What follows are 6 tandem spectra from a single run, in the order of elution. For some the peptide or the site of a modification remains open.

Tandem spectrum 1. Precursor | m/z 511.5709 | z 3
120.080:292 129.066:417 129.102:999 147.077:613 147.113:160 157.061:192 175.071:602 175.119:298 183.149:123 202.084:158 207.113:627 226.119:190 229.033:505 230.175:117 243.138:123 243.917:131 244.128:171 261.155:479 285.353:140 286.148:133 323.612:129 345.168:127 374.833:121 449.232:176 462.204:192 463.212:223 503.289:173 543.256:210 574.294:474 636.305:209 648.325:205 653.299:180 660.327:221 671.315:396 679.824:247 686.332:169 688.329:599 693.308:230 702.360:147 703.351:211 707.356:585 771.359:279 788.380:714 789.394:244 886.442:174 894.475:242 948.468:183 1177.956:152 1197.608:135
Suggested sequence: SSSSVHLM(ox)PQSN(deam)NK
Certainty: probable, 95%
Elemental formula: C61H101N19O25S
Precursor error: -1.8 ppm
Taxon: Homo sapiens
Explained peaks:
  129.10 y1-H2O
  147.08 a2
  147.11 y1
  157.06 b2-H2O
  175.07 b2
  244.13 y2-NH3
  261.16 y2
  463.21 y4
  543.26 y9 2+
  636.31 y11 2+
  671.32 y12-NH3 2+
  679.82 y12 2+
  688.33 y6
  771.36 y7-CH4SO

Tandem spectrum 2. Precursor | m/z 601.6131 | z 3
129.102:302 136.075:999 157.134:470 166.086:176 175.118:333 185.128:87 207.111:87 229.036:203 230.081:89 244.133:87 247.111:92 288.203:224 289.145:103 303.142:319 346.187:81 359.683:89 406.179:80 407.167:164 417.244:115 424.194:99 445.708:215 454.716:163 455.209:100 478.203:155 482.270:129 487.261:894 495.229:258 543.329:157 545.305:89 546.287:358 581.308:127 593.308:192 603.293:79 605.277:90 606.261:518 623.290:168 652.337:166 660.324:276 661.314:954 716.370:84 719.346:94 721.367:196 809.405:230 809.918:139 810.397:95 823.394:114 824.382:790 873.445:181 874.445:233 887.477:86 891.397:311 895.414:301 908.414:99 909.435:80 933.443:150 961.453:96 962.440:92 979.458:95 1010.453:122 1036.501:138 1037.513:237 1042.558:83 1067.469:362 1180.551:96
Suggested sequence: QASHAQLGDAYDQ(deam)EIR
Certainty: confident, 98%
Elemental formula: C75H115N23O29
Precursor error: -3.1 ppm
Taxon: Homo sapiens
Explained peaks:
  136.08 imm(Y)
  175.12 y1
  288.20 y2
  303.14 b6-H2O 2+
  359.68 b7-H2O 2+
  406.18 b4-H2O
  407.17 b4-NH3
  417.24 y3
  424.19 b4
  445.71 b9-H2O 2+
  454.72 b9 2+
  478.20 b5-NH3
  495.23 b5
  546.29 y4
  605.28 b6-H2O
  606.26 b6-NH3
  623.29 b6
  661.31 y5
  719.35 b7-NH3
  824.38 y6
  891.40 b9-NH3
  895.41 y7
  908.41 b9
  961.45 b10-H2O
  962.44 b10-NH3
  979.46 b10
  1010.45 y8
  1067.47 y9
  1180.55 y10

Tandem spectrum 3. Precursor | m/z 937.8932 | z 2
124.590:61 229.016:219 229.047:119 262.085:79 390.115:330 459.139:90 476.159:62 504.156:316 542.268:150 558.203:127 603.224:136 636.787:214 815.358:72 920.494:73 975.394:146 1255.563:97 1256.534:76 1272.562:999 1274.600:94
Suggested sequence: C(pyrocam)VM(ox)NVPSLC(cam)GTDHTER
Certainty: possible, 40%
Could also be: something else (possible, 60%)
Explained peaks:
  262.09 M(ox)N internal
  390.12 b3
  504.16 b4
  542.27 y4
  603.22 b5
  636.79 y11 2+
  815.36 y7
  975.39 y8
  1272.56 y11

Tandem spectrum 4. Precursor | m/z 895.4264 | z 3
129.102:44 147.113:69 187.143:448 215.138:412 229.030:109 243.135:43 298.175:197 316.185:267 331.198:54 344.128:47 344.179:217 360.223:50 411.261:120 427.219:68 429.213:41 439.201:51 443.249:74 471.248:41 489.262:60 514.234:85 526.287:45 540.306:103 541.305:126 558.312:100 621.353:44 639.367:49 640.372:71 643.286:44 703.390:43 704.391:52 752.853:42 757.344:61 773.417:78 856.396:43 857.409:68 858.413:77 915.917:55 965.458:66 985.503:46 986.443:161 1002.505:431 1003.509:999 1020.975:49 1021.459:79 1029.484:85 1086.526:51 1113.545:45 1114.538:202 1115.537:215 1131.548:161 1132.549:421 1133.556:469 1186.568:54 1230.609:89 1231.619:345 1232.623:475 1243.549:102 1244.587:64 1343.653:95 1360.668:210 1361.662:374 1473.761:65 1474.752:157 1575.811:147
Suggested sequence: C(pyrocam)LSIGIQVDDAEEPDKTGENKAPSK
Certainty: possible, 40%
Could also be: something else (possible, 60%)
Explained peaks:
  129.10 y1-H2O
  147.11 y1
  331.20 y3
  344.13 b3
  439.20 b4-H2O
  514.23 b5
  773.42 y7
  858.41 y16 2+
  915.92 y17 2+
  965.46 y18 2+
  1029.48 y19 2+
  1114.54 y21 2+

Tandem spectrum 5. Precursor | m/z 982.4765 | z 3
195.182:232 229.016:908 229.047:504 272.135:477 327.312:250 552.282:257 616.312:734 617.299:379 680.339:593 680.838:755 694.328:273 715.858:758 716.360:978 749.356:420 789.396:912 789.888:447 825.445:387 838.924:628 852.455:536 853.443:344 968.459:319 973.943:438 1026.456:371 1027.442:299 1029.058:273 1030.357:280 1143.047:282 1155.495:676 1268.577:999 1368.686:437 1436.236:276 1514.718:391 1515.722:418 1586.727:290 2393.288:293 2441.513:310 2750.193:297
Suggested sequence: RDPQELLHNQQAFVIEFFDEDTPR at M+1
Certainty: probable, 90%
Elemental formula: C131H194N36O42
Taxon: Homo sapiens
Explained peaks:
  272.14 b2
  552.28 b9 2+
  616.31 b10 2+
  680.34 b11 2+
  680.84 b11 2+ isotope
  715.86 b12 2+
  716.36 b12 2+ isotope
  749.36 y12-NH3 2+
  789.40 b13 2+
  838.92 b14 2+
  852.46 b7
  1026.46 y8
  1155.50 y9
  1268.58 y10
  1514.72 y12
  1515.72 y12 isotope

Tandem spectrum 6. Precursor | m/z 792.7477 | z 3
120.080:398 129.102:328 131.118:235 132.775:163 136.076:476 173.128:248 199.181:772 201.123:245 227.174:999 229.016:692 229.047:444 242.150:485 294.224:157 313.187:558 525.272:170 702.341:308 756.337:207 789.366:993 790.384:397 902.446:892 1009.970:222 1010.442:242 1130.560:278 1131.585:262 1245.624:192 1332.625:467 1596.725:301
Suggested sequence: LLLQALQTYSDDILSSETHTK
Certainty: probable, 90%
Elemental formula: C104H170N26O37
Precursor error: -0.3 ppm
Taxon: Homo sapiens
Explained peaks:
  129.10 y1-H2O
  136.08 imm(Y)
  173.13 LS-CO internal
  199.18 a2
  201.12 LS internal
  227.17 b2
  242.15 LQ internal
  313.19 LQA internal
  702.34 y6
  789.37 y7
  902.45 y8
  1009.97 y18-H2O 2+
  1130.56 y10
  1332.63 y12
  1596.73 y14

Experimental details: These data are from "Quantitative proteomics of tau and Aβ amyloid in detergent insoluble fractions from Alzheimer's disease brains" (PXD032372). The sample was sourced from Homo sapiens. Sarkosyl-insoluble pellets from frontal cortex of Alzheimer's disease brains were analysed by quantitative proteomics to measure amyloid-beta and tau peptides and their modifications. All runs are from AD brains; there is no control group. Proteins were proteolysed with trypsin. Fragment spectra were generated by HCD and measured on Orbitrap Eclipse.